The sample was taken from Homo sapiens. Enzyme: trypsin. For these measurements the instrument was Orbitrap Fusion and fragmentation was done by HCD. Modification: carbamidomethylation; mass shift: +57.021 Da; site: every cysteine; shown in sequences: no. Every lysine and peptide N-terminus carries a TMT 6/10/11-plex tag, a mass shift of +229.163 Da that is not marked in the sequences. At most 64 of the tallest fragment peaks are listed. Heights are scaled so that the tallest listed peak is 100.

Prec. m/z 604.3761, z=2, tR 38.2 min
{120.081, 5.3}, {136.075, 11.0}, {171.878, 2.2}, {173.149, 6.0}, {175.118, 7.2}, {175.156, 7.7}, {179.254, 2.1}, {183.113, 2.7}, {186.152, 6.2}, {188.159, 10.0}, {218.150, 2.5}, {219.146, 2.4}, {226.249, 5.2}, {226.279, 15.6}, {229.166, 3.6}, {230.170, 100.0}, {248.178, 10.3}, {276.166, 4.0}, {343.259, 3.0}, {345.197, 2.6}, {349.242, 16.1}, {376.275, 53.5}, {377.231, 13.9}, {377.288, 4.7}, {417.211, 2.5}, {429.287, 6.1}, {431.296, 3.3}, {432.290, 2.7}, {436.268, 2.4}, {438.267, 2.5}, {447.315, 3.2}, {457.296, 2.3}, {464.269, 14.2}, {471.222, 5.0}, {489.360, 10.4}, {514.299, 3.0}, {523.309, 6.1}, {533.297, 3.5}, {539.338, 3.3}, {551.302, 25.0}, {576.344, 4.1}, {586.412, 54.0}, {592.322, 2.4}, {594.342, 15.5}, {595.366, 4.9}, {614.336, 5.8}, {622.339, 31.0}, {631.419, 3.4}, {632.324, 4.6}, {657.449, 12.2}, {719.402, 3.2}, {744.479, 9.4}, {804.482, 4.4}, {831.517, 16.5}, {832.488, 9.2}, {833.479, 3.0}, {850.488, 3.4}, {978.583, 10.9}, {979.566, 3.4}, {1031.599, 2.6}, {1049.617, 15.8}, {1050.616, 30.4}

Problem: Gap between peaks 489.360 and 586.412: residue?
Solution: The match is proline (P): gap 97.052, residue mass 97.053.

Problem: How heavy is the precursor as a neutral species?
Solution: Computed: 1206.738 Da. Method: (m/z − 1.00728) × 2.

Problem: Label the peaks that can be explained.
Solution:
376.275  y1+
489.360  y2+
586.412  y3+
657.449  y4+
744.479  y5+
831.517  y6+
464.269  b2+
551.302  b3+
622.339  b4+
719.402  b5+
832.488  b6+
533.297  b3-H2O+
349.242  a1+
523.309  a3+
594.342  a4+
804.482  a6+
595.366  parent-H2O++
120.081  immonium F
230.170  tag ion

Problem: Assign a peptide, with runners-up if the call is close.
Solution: FSSAPIK (98%)

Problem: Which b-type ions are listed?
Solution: b2, b3, b4, b5 and b6.